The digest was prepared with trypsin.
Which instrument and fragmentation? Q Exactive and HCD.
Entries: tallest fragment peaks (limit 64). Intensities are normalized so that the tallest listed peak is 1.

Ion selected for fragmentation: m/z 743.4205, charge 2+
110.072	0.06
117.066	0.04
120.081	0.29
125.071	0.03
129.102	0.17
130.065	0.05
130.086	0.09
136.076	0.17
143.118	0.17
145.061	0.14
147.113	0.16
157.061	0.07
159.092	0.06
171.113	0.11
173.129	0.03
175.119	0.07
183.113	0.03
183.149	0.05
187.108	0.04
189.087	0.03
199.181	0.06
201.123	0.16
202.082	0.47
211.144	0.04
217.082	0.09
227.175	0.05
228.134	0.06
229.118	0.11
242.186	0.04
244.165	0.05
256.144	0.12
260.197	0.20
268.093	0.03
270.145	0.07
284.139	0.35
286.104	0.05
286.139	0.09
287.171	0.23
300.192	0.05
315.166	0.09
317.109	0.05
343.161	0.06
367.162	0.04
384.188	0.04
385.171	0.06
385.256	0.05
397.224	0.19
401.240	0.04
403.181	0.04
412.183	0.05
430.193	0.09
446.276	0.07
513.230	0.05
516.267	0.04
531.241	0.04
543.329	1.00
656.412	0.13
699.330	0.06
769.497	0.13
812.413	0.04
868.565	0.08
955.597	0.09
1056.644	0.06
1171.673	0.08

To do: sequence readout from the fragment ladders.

The uncharged mass of the precursor at m/z 743.4205 (2+) is 1484.826 Da.

y series, C-terminal residue first, counted from water plus a proton (19.018):
y1 147.113: +128.095 = K
y2 260.197: +113.084 = L/I
y3 446.276: +186.079 = W
y4 543.329: +97.053 = P
y5 656.412: +113.083 = L/I
y6 769.497: +113.085 = L/I
y7 868.565: +99.068 = V
y8 955.597: +87.032 = S
y9 1056.644: +101.047 = T
y10 1171.673: +115.029 = D
Step from the final y ion to the whole peptide (MH+): 314.16 = possibly K + W

Beginning at a proton (1.007), read the b ions from the N-terminus:
b2 145.061: +144.054 = possibly G + S
b3 202.082: +57.021 = G
b4 315.166: +113.084 = L/I
b5 430.193: +115.027 = D
b6 531.241: +101.048 = T

That gives [144.054 Da]GLDTSVLLPWLK; these steps do not settle the rest. L is written for L/I.

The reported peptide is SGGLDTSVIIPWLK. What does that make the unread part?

Gap 144.054 -> SG (144.053)
The whole peptide comes to 1484.824 Da, against 1484.826 measured.

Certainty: very strong
Ions assigned: a2 = 117.066; y1-H2O = 129.102; y1-NH3 = 130.086; internal GL-CO = 143.118; b2 = 145.061; y1 = 147.113; immonium W = 159.092; internal GL = 171.113; internal IP-CO = 183.149; internal SV = 187.108; internal TS = 189.087; internal II-CO = 199.181; internal LD-CO = 201.123; b3 = 202.082; internal IP = 211.144; internal DT = 217.082; internal II = 227.175; internal GGL = 228.134; internal LD = 229.118; y2-H2O = 242.186; internal PW-CO = 256.144; y2 = 260.197; internal PW = 284.139; internal GLD = 286.139; a4 = 287.171; internal SVI = 300.192; b4 = 315.166; internal GGLD = 343.161; internal IPW = 397.224; internal TSVI = 401.240; internal DTSV = 403.181; b5-H2O = 412.183; b5 = 430.193; y3 = 446.276; b6-H2O = 513.230; b6 = 531.241; y4 = 543.329; y5 = 656.412; b8-H2O = 699.330; y6 = 769.497; b9-H2O = 812.413; y7 = 868.565; y8 = 955.597; y9 = 1056.644; y10 = 1171.673